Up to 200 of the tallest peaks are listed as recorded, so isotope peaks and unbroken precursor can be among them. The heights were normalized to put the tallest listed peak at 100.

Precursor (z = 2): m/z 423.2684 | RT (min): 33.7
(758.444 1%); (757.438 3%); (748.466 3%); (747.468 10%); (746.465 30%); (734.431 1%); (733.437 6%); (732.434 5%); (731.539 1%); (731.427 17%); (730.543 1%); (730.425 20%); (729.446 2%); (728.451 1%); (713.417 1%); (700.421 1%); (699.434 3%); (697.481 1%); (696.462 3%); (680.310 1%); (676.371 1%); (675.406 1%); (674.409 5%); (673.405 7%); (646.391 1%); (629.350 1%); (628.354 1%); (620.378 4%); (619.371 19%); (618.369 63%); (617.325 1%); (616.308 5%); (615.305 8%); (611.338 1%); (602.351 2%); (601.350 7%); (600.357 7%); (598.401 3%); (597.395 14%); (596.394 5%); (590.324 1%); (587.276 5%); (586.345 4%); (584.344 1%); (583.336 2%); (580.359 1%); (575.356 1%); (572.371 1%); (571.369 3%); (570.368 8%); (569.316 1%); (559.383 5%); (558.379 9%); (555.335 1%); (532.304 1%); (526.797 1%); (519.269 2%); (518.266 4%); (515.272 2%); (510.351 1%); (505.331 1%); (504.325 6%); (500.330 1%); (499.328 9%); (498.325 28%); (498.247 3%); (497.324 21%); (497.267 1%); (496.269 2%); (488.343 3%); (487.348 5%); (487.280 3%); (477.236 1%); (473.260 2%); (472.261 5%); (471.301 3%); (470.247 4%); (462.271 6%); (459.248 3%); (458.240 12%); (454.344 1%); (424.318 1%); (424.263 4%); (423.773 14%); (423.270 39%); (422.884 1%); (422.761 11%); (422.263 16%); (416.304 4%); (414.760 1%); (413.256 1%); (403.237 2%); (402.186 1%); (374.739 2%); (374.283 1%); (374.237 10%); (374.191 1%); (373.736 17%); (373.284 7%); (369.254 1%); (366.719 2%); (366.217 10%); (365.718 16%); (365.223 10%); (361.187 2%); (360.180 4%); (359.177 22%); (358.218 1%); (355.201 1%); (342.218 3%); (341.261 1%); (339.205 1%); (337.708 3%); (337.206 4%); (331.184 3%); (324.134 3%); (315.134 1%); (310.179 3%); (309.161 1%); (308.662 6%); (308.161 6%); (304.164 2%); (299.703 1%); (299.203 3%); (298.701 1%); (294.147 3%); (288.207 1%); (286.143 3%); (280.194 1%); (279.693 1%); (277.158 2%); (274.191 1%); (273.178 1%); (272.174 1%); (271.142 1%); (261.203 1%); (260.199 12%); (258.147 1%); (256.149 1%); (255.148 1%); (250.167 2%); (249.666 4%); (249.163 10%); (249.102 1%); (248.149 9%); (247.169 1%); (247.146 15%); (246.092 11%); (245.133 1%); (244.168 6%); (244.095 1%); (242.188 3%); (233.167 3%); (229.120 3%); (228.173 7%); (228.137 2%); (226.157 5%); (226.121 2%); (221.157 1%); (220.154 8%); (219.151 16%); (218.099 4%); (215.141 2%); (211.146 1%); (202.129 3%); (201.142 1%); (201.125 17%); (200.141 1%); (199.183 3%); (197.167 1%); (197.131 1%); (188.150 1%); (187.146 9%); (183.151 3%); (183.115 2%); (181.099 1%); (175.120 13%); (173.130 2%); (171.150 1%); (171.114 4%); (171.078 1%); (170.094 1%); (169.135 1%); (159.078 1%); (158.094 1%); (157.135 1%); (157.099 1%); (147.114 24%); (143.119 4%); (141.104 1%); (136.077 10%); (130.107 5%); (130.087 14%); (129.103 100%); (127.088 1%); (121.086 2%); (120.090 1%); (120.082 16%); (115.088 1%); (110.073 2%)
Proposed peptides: {"VKNMLLK": "near certain, 99%"}
Modified residues: none; Error: +2.1 ppm; Explained intensity: 42%; Bonds covered: 6 of 6; Measured neutral mass: 844.522 Da
Labelled peaks: y1-H2O 129.103, y1-NH3 130.087, y1-H2O isotope 130.107, y1 147.114, b2-NH3 211.146, b2 228.173, y2-H2O 242.188, y2 260.199, y2 isotope 261.203, b3 342.218, internal MLL 358.218, internal NML 359.177, internal NML isotope 360.180, y6-NH3^2+ 365.223, y3 373.284, y6^2+ 373.736, internal KNM 374.191, y6^2+ isotope 374.237, y6^2+ 2nd isotope 374.739, prec-NH3^2+ 414.760, prec^2+ 423.270, prec^2+ isotope 423.773, internal NMLL 472.261, internal NMLL isotope 473.260, y4 504.325, y4 isotope 505.331, b5-NH3 569.316, b5 586.345, y5 618.369, y5 isotope 619.371, y5 2nd isotope 620.378, b6 699.434, y6-NH3 729.446, y6 746.465, y6 isotope 747.468, y6 2nd isotope 748.466

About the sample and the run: The specimen is from Homo sapiens. Proteins were proteolysed with trypsin. Fragmented by HCD.